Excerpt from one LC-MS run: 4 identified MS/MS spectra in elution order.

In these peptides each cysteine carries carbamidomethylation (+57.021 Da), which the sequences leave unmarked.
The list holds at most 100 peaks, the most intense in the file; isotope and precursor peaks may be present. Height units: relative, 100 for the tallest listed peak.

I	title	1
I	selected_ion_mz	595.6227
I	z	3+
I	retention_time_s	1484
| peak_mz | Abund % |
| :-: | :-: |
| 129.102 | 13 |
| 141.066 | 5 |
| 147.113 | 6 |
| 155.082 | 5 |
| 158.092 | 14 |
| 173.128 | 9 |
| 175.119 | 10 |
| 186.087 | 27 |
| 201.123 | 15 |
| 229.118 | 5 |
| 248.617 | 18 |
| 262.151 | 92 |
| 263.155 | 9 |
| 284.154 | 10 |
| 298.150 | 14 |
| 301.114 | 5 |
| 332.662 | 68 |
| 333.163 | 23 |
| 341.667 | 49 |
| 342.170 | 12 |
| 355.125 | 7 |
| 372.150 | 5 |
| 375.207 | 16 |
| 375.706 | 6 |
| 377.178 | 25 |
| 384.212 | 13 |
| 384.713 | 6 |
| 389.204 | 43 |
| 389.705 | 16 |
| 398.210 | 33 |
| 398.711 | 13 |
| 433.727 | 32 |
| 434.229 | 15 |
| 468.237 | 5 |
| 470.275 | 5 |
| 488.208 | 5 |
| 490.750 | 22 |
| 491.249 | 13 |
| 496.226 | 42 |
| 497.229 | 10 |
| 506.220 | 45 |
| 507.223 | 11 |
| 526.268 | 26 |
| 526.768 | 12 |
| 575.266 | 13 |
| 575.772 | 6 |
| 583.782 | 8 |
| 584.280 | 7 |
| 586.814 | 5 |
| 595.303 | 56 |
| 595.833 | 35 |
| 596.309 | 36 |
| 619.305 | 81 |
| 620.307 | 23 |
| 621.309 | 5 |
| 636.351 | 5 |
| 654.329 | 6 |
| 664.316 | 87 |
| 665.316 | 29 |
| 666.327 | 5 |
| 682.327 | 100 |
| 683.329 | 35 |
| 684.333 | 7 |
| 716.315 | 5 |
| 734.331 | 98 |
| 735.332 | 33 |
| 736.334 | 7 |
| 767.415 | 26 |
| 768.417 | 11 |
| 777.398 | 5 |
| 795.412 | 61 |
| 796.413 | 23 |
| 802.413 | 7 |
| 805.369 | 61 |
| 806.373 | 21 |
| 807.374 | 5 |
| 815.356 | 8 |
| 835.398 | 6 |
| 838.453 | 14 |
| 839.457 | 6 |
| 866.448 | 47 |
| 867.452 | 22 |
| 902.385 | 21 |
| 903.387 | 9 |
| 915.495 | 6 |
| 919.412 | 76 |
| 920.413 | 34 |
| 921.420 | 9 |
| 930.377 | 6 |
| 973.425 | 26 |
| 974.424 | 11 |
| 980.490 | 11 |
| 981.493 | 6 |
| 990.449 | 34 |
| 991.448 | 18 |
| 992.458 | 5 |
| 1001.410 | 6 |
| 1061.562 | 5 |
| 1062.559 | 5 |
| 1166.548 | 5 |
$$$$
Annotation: 175.12 = y1, 262.15 = y2, 377.18 = y3, 506.22 = y4, 619.31 = y5, 734.33 = y6, 805.37 = y7, 919.41 = y8, 990.45 = y9, 496.23 = b4, 248.62 = b4(2+), 298.15 = b5(2+), 682.33 = b6, 341.67 = b6(2+), 795.41 = b7, 398.21 = b7(2+), 866.45 = b8, 433.73 = b8(2+), 980.49 = b9, 490.75 = b9(2+), 526.27 = b10(2+), 1166.55 = b11, 583.78 = b11(2+), 158.09 = y1-NH3, 488.21 = y4-H2O, 716.32 = y6-H2O, 902.39 = y8-NH3, 973.43 = y9-NH3, 664.32 = b6-H2O, 332.66 = b6-H2O(2+), 777.40 = b7-H2O, 389.20 = b7-H2O(2+), 575.27 = b11-NH3(2+), 654.33 = a6, 767.42 = a7, 838.45 = a8, 173.13 = internal-SL-CO, 186.09 = internal-AN, 201.12 = internal-SL, 229.12 = internal-DL, 301.11 = internal-NAD, 372.15 = internal-ANAD, 263.16 = y2+i, 333.16 = b6-H2O(2+)+i, 342.17 = b6(2+)+i, 389.71 = b7-H2O(2+)+i, 398.71 = b7(2+)+i, 434.23 = b8(2+)+i, 491.25 = b9(2+)+i, 497.23 = b4+i, 507.22 = y4+i, 526.77 = b10(2+)+i, 575.77 = b11-NH3(2+)+i, 584.28 = b11(2+)+i, 620.31 = y5+i, 621.31 = y5+2i, 665.32 = b6-H2O+i, 683.33 = b6+i, 684.33 = b6+2i, 735.33 = y6+i, 736.33 = y6+2i, 768.42 = a7+i, 796.41 = b7+i, 806.37 = y7+i, 807.37 = y7+2i, 839.46 = a8+i, 867.45 = b8+i, 903.39 = y8-NH3+i, 920.41 = y8+i, 921.42 = y8+2i, 974.42 = y9-NH3+i, 981.49 = b9+i, 991.45 = y9+i, 992.46 = y9+2i
Proposed peptide: RHSDVSLANADLEDSR (99%)
Molecular formula: C71H117N25O29
Share of listed intensity explained: 87%
Cleavages seen: 12 of 15

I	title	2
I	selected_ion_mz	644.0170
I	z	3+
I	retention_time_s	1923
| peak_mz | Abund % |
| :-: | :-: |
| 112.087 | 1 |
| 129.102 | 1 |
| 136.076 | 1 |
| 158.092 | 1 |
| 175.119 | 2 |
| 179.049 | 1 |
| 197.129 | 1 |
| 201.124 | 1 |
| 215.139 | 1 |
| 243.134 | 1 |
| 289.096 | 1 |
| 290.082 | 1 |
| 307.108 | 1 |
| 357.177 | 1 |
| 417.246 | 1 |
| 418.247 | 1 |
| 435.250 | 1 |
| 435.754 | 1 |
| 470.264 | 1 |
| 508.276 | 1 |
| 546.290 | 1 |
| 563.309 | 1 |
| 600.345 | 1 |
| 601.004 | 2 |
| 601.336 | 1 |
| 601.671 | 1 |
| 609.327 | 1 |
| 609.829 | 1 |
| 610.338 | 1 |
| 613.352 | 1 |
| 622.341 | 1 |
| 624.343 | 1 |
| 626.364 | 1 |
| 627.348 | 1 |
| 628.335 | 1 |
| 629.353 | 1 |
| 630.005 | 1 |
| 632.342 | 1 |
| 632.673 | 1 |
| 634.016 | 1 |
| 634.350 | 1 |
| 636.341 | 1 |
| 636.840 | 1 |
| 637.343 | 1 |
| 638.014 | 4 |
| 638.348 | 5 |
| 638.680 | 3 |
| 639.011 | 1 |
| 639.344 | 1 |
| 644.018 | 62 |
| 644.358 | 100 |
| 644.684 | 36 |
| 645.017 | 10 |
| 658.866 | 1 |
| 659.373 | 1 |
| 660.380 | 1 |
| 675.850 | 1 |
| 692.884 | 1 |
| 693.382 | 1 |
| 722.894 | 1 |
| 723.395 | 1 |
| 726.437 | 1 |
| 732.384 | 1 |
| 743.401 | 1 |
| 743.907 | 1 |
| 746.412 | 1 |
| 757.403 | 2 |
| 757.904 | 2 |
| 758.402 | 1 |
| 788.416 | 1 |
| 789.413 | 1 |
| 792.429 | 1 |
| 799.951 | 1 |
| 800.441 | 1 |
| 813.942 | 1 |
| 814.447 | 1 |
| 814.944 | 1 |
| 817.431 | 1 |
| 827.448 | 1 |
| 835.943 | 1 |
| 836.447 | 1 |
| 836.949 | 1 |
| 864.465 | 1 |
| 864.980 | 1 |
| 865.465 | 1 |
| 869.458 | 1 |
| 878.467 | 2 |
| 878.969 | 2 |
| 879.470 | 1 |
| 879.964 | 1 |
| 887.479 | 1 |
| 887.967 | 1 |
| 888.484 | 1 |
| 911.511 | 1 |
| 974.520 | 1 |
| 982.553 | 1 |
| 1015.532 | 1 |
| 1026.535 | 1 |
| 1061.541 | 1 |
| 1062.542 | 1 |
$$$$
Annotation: 175.12 = y1, 417.25 = y3, 546.29 = y4, 659.37 = y5, 788.42 = y6, 887.48 = y7, 974.52 = y8, 1061.54 = y9, 609.33 = y10(2+), 658.87 = y11(2+), 722.89 = y12(2+), 601.00 = y15(3+), 243.13 = b2, 435.25 = b7(2+), 636.34 = b11(2+), 692.88 = b12(2+), 757.40 = b13(2+), 813.94 = b14(2+), 878.47 = b15(2+), 158.09 = y1-NH3, 869.46 = y7-H2O, 792.43 = y13-NH3(2+), 835.94 = y14-NH3(2+), 470.26 = b8-NH3(2+), 1026.54 = b9-NH3, 563.31 = b10-NH3(2+), 215.14 = a2, 638.01 = precursor-H2O(3+), 644.02 = precursor(3+), 201.12 = internal-LS, 112.09 = immonium R-NH3, 418.25 = y3+i, 435.75 = b7(2+)+i, 601.34 = y15(3+)+i, 601.67 = y15(3+)+2i, 609.83 = y10(2+)+i, 636.84 = b11(2+)+i, 637.34 = b11(2+)+2i, 638.35 = precursor-H2O(3+)+i, 638.68 = precursor-H2O(3+)+2i, 639.01 = precursor-H2O(3+)+3i, 644.36 = precursor(3+)+i, 660.38 = y5+i, 693.38 = b12(2+)+i, 723.40 = y12(2+)+i, 757.90 = b13(2+)+i, 758.40 = b13(2+)+2i, 789.41 = y6+i, 814.45 = b14(2+)+i, 814.94 = b14(2+)+2i, 836.45 = y14-NH3(2+)+i, 836.95 = y14-NH3(2+)+2i, 878.97 = b15(2+)+i, 879.47 = b15(2+)+2i, 879.96 = b15(2+)+3i, 888.48 = y7+i, 1062.54 = y9+i
Proposed peptide: ELSRQVRSSVELELER (99%)
Molecular formula: C80H140N26O29
Share of listed intensity explained: 78%
Cleavages seen: 14 of 15

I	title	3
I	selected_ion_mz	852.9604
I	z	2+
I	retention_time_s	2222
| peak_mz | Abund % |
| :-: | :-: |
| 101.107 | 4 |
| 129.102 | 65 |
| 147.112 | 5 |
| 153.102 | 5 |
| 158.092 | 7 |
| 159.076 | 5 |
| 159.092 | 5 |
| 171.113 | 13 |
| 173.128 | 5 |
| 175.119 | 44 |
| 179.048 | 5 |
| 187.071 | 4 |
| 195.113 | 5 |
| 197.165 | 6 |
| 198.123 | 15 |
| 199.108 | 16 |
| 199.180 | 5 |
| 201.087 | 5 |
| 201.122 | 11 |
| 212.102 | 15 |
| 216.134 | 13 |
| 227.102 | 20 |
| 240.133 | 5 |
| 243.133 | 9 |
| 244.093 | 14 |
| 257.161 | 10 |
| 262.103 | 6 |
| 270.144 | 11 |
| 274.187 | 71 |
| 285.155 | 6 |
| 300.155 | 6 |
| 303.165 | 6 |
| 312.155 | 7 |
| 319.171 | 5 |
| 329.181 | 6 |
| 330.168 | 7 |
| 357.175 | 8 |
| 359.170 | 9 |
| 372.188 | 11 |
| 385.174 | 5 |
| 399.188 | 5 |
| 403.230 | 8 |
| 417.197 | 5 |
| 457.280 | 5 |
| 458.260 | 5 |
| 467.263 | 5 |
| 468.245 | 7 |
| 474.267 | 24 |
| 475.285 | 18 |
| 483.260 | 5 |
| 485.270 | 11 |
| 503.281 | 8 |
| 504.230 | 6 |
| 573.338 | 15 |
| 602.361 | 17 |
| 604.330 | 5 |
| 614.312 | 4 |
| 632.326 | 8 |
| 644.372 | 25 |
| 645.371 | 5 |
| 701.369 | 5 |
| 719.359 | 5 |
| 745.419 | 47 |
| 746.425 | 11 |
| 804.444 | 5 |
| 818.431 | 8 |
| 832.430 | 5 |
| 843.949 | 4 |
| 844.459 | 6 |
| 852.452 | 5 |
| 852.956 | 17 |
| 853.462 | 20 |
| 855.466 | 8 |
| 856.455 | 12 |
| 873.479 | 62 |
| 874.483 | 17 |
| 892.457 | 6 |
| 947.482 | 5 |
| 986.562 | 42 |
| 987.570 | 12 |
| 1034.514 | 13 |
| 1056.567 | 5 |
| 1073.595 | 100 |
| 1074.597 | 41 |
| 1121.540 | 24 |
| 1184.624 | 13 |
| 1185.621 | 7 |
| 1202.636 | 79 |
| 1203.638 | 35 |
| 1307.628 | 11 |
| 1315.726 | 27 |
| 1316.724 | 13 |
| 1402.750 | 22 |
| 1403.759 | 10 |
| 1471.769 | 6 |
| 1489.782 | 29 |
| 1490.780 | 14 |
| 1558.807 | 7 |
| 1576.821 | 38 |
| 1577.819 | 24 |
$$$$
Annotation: 175.12 = y1, 274.19 = y2, 403.23 = y3, 474.27 = y4, 573.34 = y5, 644.37 = y6, 745.42 = y7, 873.48 = y8, 986.56 = y9, 1073.60 = y10, 1202.64 = y11, 1315.73 = y12, 1402.75 = y13, 1489.78 = y14, 1576.82 = y15, 216.13 = b2, 303.17 = b3, 503.28 = b5, 632.33 = b6, 719.36 = b7, 158.09 = y1-NH3, 257.16 = y2-NH3, 855.47 = y8-H2O, 856.46 = y8-NH3, 1056.57 = y10-NH3, 1184.62 = y11-H2O, 1471.77 = y14-H2O, 1558.81 = y15-H2O, 198.12 = b2-H2O, 199.11 = b2-NH3, 285.16 = b3-H2O, 372.19 = b4-H2O, 485.27 = b5-H2O, 614.31 = b6-H2O, 101.11 = a1, 475.29 = a5, 604.33 = a6, 843.95 = precursor-H2O(2+), 852.96 = precursor(2+), 171.11 = internal-AV, 173.13 = internal-SL-CO, 201.09 = internal-AE, 201.12 = internal-SL, 243.13 = internal-LE, 244.09 = internal-SSS-H2O, 262.10 = internal-SSS, 300.16 = internal-VAE, 312.16 = internal-SLE-H2O, 329.18 = internal-SLQ, 330.17 = internal-SLE, 417.20 = internal-SSLE, 645.37 = y6+i, 746.43 = y7+i, 853.46 = precursor(2+)+i, 874.48 = y8+i, 987.57 = y9+i, 1074.60 = y10+i, 1185.62 = y11-H2O+i, 1203.64 = y11+i, 1316.72 = y12+i, 1403.76 = y13+i, 1490.78 = y14+i, 1577.82 = y15+i
Proposed peptide: KSSSLESLQTAVAEVR (99%)
Molecular formula: C71H125N21O27
Share of listed intensity explained: 78%
Cleavages seen: 15 of 15

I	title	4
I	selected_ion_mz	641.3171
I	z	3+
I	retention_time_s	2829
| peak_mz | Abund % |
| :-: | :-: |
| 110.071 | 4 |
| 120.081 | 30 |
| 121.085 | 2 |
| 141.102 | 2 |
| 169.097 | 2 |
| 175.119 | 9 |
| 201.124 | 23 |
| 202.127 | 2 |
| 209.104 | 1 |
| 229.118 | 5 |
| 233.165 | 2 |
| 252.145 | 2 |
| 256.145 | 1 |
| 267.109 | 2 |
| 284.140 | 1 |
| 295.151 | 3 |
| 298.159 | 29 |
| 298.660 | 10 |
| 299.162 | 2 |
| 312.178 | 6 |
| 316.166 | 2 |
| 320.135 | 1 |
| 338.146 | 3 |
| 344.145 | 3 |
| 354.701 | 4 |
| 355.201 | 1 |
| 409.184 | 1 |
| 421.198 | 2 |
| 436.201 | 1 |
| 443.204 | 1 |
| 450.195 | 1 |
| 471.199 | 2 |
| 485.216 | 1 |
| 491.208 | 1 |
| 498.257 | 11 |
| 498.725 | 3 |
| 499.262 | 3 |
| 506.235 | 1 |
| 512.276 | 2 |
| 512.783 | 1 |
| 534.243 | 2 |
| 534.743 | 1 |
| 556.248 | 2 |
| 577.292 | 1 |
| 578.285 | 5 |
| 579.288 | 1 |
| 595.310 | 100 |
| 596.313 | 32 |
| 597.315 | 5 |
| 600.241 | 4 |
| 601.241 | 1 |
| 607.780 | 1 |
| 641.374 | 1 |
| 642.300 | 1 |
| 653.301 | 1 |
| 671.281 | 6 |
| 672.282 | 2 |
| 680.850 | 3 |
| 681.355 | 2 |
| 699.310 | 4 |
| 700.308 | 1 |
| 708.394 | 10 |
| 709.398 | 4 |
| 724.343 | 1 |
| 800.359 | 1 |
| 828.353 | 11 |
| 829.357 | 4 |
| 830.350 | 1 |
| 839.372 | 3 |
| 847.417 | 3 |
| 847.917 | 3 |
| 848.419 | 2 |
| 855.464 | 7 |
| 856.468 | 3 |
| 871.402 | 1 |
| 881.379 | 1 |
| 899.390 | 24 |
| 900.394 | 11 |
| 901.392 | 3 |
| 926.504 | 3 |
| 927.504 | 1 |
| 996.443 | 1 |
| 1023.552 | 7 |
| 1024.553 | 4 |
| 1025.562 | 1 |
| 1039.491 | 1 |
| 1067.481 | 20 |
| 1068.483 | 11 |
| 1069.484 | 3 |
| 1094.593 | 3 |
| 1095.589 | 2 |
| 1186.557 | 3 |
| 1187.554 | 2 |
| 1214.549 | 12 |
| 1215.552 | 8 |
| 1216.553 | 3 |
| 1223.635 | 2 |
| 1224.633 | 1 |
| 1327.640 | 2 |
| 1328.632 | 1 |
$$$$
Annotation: 175.12 = y1, 312.18 = y2, 498.26 = y3, 595.31 = y4, 298.16 = y4(2+), 708.39 = y5, 354.70 = y5(2+), 855.46 = y6, 926.50 = y7, 1023.55 = y8, 512.28 = y8(2+), 1094.59 = y9, 1223.64 = y10, 680.85 = y11(2+), 847.42 = y14(2+), 229.12 = b2, 344.15 = b3, 699.31 = b6, 828.35 = b7, 899.39 = b8, 450.20 = b8(2+), 996.44 = b9, 498.73 = b9(2+), 1067.48 = b10, 534.24 = b10(2+), 1214.55 = b11, 607.78 = b11(2+), 1327.64 = b12, 295.15 = y2-NH3, 578.29 = y4-NH3, 881.38 = b8-H2O, 201.12 = a2, 800.36 = a7, 1039.49 = a10, 1186.56 = a11, 141.10 = internal-AP-CO, 169.10 = internal-AP, 209.10 = internal-AH, 256.15 = internal-PW-CO, 267.11 = internal-HE, 284.14 = internal-PW, 316.17 = internal-PAF, 320.14 = internal-AHE-H2O, 338.15 = internal-AHE, 409.18 = internal-AHEA, 421.20 = internal-PWH, 471.20 = internal-DFAH, 485.22 = internal-FAHE, 110.07 = immonium H, 120.08 = immonium F, 121.09 = immonium F+i, 202.13 = a2+i, 298.66 = y4(2+)+i, 299.16 = y4(2+)+2i, 355.20 = y5(2+)+i, 499.26 = y3+i, 512.78 = y8(2+)+i, 534.74 = b10(2+)+i, 579.29 = y4-NH3+i, 596.31 = y4+i, 597.32 = y4+2i, 681.36 = y11(2+)+i, 700.31 = b6+i, 709.40 = y5+i, 829.36 = b7+i, 847.92 = y14(2+)+i, 848.42 = y14(2+)+2i, 856.47 = y6+i, 900.39 = b8+i, 901.39 = b8+2i, 927.50 = y7+i, 1024.55 = y8+i, 1025.56 = y8+2i, 1068.48 = b10+i, 1069.48 = b10+2i, 1095.59 = y9+i, 1187.55 = a11+i, 1215.55 = b11+i, 1216.55 = b11+2i, 1224.63 = y10+i, 1328.63 = b12+i
Proposed peptide: DIDFAHEAPAFLPWHR (99%)
Molecular formula: C91H124N24O23
Share of listed intensity explained: 94%
Cleavages seen: 13 of 15

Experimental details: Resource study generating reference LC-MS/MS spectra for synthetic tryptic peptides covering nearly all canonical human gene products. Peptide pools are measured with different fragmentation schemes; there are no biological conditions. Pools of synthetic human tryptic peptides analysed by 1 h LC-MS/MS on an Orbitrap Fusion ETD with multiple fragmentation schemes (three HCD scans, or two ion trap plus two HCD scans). Sample details: run type: standard. Peptide fragmentation: HCD. The peptides are synthetic standards.